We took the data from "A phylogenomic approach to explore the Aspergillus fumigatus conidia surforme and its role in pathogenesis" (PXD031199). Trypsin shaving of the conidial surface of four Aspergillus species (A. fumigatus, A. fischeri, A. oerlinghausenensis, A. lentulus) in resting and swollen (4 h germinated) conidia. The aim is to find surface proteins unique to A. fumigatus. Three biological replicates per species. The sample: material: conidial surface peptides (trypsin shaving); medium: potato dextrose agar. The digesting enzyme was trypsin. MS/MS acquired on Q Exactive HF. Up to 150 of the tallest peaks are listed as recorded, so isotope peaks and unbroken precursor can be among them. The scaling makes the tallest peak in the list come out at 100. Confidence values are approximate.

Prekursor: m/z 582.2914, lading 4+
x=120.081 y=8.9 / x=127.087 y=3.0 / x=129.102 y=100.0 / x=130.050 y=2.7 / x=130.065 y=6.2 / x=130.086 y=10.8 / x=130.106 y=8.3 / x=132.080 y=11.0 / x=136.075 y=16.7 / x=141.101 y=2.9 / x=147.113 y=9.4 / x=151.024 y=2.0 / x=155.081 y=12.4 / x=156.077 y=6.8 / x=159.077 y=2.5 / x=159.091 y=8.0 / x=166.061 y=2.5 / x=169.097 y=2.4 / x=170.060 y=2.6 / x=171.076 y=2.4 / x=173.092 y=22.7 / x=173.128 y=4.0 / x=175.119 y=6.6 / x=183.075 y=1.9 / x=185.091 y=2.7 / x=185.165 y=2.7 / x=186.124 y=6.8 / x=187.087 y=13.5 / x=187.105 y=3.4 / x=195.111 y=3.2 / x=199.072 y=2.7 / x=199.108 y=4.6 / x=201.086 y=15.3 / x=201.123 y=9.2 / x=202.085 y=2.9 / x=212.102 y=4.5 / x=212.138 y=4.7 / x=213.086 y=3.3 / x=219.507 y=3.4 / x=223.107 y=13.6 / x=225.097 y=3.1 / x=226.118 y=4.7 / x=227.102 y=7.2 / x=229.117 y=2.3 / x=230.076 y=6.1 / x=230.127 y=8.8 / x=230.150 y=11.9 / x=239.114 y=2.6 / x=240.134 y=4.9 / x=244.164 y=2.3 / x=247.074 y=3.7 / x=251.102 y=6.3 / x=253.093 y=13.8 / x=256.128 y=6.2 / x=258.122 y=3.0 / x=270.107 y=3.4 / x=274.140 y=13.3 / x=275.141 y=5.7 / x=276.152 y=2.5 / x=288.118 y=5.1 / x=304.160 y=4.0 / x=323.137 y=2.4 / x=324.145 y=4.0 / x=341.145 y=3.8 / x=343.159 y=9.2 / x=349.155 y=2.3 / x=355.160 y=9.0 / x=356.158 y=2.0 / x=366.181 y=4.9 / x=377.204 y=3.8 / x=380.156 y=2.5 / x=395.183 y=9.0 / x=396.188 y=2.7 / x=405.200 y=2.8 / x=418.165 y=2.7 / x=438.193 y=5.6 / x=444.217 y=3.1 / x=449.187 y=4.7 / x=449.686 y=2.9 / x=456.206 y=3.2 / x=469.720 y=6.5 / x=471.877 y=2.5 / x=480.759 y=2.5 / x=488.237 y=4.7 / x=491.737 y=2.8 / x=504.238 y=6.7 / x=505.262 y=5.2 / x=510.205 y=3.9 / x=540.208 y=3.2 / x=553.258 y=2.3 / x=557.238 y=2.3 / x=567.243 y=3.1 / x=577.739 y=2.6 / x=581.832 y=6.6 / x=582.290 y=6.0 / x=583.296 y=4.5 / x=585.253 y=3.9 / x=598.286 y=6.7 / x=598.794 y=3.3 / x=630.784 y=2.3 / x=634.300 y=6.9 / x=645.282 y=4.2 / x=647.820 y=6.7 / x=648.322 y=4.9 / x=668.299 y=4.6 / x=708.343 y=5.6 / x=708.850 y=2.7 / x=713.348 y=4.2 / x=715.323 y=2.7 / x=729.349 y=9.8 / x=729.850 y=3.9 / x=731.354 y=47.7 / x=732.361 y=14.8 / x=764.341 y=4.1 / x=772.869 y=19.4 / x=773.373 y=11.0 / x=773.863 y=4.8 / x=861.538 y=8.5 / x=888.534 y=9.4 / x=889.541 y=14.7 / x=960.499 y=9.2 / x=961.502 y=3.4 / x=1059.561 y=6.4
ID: AWHDTEGKNDIVTKPEQTEK
Confidence: high, 90%
Runners-up: none
Chemical formula: C100H156N28O36; Calculated mass: 2325.1237 Da; Error: +5.5 ppm; Share of listed intensity explained: 38%; Bonds covered: 12 of 19; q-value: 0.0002; Precursor neutral mass: 2325.136 Da; Order not shown by the fragments: A1-W2, T5-D10, T13-K14
Peak annotations: y1+ (147.11), y2+ (276.15), y3+ (377.20), y4+ (505.26), y5+ (634.30), y6+ (731.35), y6++ (366.18), y8+ (960.50), y8++ (480.76), y9+ (1059.56), b2+ (258.12), b3+ (395.18), b4+ (510.21), b10++ (577.74), y1-H2O+ (129.10), y1-NH3+ (130.09), y2-NH3++ (130.07), y4-NH3+ (488.24), y6-H2O+ (713.35), a2+ (230.13), prec++++ (582.29), TEG-H2O internal (270.11), TEG internal (288.12), NDI internal (343.16), PEQ internal (355.16), PEQT internal (456.21), PEQTE internal (585.25), imm. W (159.09), b3+ isotope (396.19), y6+ isotope (732.36), y8+ isotope (961.50)